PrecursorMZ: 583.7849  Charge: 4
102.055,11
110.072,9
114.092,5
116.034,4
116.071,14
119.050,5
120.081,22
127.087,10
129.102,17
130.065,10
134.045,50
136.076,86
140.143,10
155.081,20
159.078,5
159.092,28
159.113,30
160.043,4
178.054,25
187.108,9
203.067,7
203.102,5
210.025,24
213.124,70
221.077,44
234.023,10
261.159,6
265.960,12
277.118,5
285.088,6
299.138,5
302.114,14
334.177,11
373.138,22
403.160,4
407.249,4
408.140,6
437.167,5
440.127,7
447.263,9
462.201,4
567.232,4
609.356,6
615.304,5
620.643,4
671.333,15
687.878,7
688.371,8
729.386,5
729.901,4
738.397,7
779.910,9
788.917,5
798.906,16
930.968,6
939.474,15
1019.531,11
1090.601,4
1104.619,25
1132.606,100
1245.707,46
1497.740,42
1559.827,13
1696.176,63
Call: KEKHYYIGIIETTWDYASD (confident)
Theoretical neutral mass: 2331.1059 Da
Precursor mass error: +2.0 ppm
Matched intensity: 50%
Bonds covered: 9 of 18
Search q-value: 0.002
Source protein: Ceruloplasmin (CP, P00450)
Protein positions: 20-38
Species: Homo sapiens
Precursor neutral mass: 2331.110 Da
Order not fixed by the main ion series: K1-G8, W14-D15, Y16-A17
Annotation: E immonium at 102.055; H immonium at 110.072; y1-H2O at 116.034; y1 at 134.045; Y immonium at 136.076; internal-AS at 159.078; W immonium at 159.092; y2-H2O at 203.067; internal-TT at 203.102; y2 at 221.077; internal-WD at 302.114; internal-YIG at 334.177; internal-TWD at 403.160; y4-H2O at 437.167; internal-YIGI at 447.263; b11++ at 687.878; b12-H2O++ at 729.386; b12++ at 738.397; b13-H2O++ at 779.910; b13++ at 788.917; b15-NH3++ at 930.968; b15++ at 939.474; b8 at 1019.531; a9 at 1104.619; b9 at 1132.606; b10 at 1245.707; b13-NH3 at 1559.827

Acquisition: Source species: Homo sapiens. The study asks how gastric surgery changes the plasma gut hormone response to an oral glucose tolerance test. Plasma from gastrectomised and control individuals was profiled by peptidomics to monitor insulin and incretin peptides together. Experimental condition: material: blood plasma; extract: acetonitrile precipitation and HLB solid-phase extraction (peptides). Sample preparation did not include digestion with a protease. For these measurements the instrument was Q Exactive.